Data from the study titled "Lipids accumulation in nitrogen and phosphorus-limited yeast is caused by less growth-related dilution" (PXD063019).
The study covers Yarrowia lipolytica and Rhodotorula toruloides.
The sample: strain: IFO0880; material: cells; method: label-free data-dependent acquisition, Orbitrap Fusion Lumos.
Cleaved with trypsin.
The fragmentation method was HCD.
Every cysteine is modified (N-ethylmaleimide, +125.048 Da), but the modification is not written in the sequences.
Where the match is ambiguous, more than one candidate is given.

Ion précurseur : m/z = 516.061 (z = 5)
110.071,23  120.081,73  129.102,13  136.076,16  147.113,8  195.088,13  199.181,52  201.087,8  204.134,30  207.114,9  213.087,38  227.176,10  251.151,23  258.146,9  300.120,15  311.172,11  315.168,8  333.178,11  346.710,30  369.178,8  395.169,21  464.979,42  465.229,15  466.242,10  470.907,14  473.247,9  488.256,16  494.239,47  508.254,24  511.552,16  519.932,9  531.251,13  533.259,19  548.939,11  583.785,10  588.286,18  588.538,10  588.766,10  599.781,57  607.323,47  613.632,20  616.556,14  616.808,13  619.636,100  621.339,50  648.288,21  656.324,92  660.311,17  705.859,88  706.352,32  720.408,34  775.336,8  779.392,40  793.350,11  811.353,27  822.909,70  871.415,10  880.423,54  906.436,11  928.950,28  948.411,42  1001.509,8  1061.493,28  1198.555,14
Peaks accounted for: y_1 +K at 147.113 | y_2 +G at 204.134 | y_3 +E at 333.178 | y_5 +AE at 533.259 | y_6 +D at 648.288 | y_7 +Y at 811.353 | y_8 +H at 948.411 | y_9 +L at 1061.493 | y_9++ at 531.251 | y_10 +H at 1198.555 | y_10++ at 599.781 | y_11++ +I at 656.324 | y_12++ +V at 705.859 | y_12+++ at 470.907 | y_13++ +F at 779.392 | y_13+++ at 519.932 | y_14++ +S at 822.909 | y_14+++ at 548.939 | y_15++ +D at 880.423 | y_16++ +P at 928.950 | y_16+++ at 619.636 | b_2 +LI at 227.176 | b_6 at 621.339 | b_6++ at 311.172 | b_7 +V at 720.408 | y_1-H2O at 129.102 | y_3-H2O at 315.168 | y_15-H2O++ at 871.415 | b_10-H2O at 1001.509 | a_2 at 199.181 | int(GH) at 195.088 | int(AE) at 201.087 | int(PD) at 213.087 | int(IH) at 251.151 | int(PDS) at 300.120 | int(GHAE) at 395.169 | imm H at 110.071 | imm F at 120.081 | imm Y at 136.076
Candidates:
* LIGHAEVPDSFVIHLHYDAEEGK: 0.99
Calculated monoisotopic mass: 2575.2707 Da | Intensity explained: 73% | Bonds covered: 17 of 22